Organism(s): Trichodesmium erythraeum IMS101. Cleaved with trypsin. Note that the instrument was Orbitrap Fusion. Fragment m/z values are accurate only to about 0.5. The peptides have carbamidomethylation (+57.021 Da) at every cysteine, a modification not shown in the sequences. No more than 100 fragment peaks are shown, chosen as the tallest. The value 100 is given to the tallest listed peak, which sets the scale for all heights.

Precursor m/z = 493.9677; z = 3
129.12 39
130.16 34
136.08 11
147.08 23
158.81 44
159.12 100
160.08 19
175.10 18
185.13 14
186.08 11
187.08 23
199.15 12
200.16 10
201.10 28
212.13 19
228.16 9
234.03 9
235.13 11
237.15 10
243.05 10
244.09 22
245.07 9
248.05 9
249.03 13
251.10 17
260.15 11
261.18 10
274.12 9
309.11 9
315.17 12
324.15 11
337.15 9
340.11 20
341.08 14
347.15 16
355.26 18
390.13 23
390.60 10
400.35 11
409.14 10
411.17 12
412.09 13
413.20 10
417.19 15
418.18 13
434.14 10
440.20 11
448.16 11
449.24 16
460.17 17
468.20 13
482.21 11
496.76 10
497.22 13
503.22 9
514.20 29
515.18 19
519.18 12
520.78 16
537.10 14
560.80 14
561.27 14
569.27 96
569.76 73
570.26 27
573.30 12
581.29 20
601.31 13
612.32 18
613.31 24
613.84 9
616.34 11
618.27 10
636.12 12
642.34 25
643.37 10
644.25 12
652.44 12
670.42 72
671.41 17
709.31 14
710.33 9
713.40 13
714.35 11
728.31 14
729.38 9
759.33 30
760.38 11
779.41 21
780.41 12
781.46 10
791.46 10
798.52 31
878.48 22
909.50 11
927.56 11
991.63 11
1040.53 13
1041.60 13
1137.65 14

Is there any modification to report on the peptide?
No modifications to list.

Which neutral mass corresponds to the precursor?
1478.881 Da, the result of (m/z minus 1.00728) times 3.

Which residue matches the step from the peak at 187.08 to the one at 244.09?
gap=57.01; residue=glycine (G); residue mass=57.02

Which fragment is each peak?
147.08 is y1 +K | 260.15 is y2 +L | 347.15 is y3 +S | 573.30 is y5 +LL | 670.42 is y6 +P | 798.52 is y7 +K | 1040.53 is y9 +NQ | 520.78 is y9^2 | 1137.65 is y10 +P | 569.27 is y10^2 | 187.08 is b2 +SV | 244.09 is b3 +G | 440.20 is b5 +VP | 129.12 is y1-H2O | 652.44 is y6-H2O | 159.12 is a2 | 671.41 is y6 M+1

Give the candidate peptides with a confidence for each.
SVGVPNQKPLLSLK
Confidence: secure

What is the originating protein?
Ribosomal RNA small subunit methyltransferase G (rsmG, Q10Y54), residues 240 to 253.

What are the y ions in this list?
y1, y2, y3, y5, y6, y7, y9 and y10.

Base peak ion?
The peak at m/z 159.12 comes from a2, that is, the first 2 residues (SV), charge 1+, minus CO.